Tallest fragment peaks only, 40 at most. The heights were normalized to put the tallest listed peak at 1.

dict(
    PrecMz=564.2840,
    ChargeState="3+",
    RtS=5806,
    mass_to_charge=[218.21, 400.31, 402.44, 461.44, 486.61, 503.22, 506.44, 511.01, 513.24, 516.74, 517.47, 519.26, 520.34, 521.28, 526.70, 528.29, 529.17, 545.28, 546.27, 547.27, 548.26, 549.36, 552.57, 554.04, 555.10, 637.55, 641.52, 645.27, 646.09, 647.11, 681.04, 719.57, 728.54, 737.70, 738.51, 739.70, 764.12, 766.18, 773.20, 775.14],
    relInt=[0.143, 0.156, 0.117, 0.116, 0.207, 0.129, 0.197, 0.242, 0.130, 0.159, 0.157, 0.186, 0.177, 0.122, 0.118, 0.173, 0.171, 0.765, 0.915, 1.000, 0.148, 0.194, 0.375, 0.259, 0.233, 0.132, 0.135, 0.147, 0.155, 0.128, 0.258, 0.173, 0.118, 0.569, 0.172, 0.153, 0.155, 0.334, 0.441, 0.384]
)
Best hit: AAAGELQEDSGLM[Oxidation]ALAK
Est. probability: 99%
Also possible: n/a
Molecular formula: C70H119N19O27S
Calculated mass: 1689.8244 Da
Explained intensity: 33%
Species: Homo sapiens
Residues the ladder does not order: A3-E5, D9-S10, G11-L12
Ions assigned: 737.70 (b15²⁺) | 773.20 (b16²⁺) | 775.14 (y15²⁺) | 681.04 (b14²⁺) | 506.44 (b11-H2O²⁺) | 549.36 (y5) | 719.57 (y7) | 400.31 (b5) | 764.12 (b16-H2O²⁺) | 218.21 (y2) | 641.52 (b7) | 513.24 (b6) | 728.54 (b15-H2O²⁺) | 402.44 (y4) | 461.44 (y9²⁺)

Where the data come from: Species: Homo sapiens. Conditions of this sample: material: carotid atherosclerotic plaque tissue; clinical group: carotid atherosclerosis; method: SDS-PAGE in-gel tryptic digest, label-free LC-MS/MS; fraction: gel band 17. The digestion used trypsin. MS/MS fragmentation: CID. Fragments were measured at unit resolution, so match them within 0.5 m/z.